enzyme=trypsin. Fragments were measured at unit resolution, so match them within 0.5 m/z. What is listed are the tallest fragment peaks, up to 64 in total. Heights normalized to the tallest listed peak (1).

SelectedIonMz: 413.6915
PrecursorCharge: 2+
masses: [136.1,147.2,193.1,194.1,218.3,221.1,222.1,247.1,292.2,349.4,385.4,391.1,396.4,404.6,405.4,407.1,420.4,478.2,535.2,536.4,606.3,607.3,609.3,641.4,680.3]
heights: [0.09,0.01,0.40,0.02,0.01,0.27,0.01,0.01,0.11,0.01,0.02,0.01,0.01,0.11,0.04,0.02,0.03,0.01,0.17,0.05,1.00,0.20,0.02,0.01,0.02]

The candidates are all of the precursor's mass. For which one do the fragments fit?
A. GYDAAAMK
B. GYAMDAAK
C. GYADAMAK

Candidate C: GYADAMAK. b and y ions with a match: 9 for A, 10 for B and 13 for C.

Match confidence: 99%
Annotated peaks:
mz,ion
136.1,Y immonium
147.2,y1
193.1,a2
221.1,b2
292.2,b3
385.4,y7^2
404.6,p-H2O^2
407.1,b4
420.4,y4
478.2,b5
535.2,y5
536.4,y5+i
606.3,y6
607.3,y6+i
609.3,b6
680.3,b7